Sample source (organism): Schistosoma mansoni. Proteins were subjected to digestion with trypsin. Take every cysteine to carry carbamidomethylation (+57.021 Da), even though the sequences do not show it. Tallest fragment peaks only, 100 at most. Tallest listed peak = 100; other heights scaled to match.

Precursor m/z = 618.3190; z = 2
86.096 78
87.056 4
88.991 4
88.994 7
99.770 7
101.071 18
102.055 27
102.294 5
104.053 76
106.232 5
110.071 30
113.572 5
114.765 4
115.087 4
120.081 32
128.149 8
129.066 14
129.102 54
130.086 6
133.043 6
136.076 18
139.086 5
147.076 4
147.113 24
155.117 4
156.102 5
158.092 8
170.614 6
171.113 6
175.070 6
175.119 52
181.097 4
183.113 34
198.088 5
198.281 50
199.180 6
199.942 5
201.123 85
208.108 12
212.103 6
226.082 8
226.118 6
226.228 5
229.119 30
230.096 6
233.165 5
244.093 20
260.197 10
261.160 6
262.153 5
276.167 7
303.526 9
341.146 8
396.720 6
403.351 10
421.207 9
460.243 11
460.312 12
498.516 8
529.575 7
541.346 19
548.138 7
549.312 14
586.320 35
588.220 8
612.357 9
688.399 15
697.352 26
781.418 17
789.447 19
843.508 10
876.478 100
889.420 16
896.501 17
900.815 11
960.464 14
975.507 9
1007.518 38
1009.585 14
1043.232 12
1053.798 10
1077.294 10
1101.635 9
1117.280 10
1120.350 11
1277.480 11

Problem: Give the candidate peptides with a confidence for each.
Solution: EVMSTNNSLIK
Estimated confidence: firm, 99%

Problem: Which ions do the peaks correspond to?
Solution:
147.113	y(1)
260.197	y(2)
460.312	y(4)
688.399	y(6)
789.447	y(7)
876.478	y(8)
1007.518	y(9)
229.119	b(2)
129.102	y(1)-H2O
130.086	y(1)-NH3
102.055	a(1)
201.123	a(2)
86.096	immonium L/I
87.056	immonium N
104.053	immonium M

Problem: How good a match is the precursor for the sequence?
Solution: Taking 618.3186 as the calculated m/z, the error equals +0.6 ppm.

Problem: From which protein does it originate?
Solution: Rna-binding protein musashi-related (A0A3Q0KQN1), residues 248 to 258.